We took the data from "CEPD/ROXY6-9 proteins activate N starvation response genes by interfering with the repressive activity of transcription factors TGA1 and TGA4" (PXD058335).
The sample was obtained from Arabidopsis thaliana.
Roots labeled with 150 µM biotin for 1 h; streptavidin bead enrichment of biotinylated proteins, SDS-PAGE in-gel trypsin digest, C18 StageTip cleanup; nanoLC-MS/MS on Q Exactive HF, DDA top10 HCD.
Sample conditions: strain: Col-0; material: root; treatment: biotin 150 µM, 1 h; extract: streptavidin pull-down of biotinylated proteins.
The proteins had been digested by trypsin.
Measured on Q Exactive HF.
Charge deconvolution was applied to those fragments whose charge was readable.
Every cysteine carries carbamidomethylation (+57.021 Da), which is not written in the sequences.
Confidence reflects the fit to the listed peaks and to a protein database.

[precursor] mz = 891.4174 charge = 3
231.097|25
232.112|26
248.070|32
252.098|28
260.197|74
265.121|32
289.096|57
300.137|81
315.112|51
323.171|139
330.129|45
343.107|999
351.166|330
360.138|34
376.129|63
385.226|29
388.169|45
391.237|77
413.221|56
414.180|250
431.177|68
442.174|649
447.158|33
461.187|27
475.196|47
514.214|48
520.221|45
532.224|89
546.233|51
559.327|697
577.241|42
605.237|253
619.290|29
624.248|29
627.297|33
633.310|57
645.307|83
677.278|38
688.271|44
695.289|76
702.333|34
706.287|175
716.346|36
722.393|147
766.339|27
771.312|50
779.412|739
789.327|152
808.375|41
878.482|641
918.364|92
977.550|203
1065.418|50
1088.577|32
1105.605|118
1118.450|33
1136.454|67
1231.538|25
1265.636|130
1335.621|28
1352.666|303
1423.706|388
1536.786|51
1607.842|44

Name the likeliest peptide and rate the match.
{"[Gln->pyro-Glu]-QACVYTTEEAIASCQVVGYPAMIK": "very high"}

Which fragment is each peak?
260.20 -> y2 | 391.24 -> y3 | 559.33 -> y5 | 722.39 -> y6 | 779.41 -> y7 | 878.48 -> y8 | 977.55 -> y9 | 1105.61 -> y10 | 1265.64 -> y11 | 1352.67 -> y12 | 1423.71 -> y13 | 1536.79 -> y14 | 343.11 -> b3 | 442.17 -> b4 | 605.24 -> b5 | 706.29 -> b6 | 1065.42 -> b9 | 1136.45 -> b10 | 1088.58 -> y10-NH3 | 688.27 -> b6-H2O | 789.33 -> b7-H2O | 918.36 -> b8-H2O | 1118.45 -> b10-H2O | 1231.54 -> b11-H2O | 315.11 -> a3 | 414.18 -> a4 | 577.24 -> a5 | 231.10 -> int. TE | 248.07 -> int. SC | 289.10 -> int. CQ | 300.14 -> int. PAM | 330.13 -> int. EEA | 360.14 -> int. TEE | 376.13 -> int. SCQ | 413.22 -> int. PAMI | 431.18 -> int. TEEA | 461.19 -> int. TTEE | 475.20 -> int. SCQV

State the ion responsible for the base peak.
The peak at m/z 343.107 is assigned to b3, which represents the first 3 residues (QAC), charge 1+.

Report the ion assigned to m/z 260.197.
m/z 260.197: y2, the last 2 residues (IK), charge 1+.

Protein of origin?
Acetyl-CoA carboxylase 1 (ACC1, Q38970), residues 202 to 225 (shared; other genes: 3).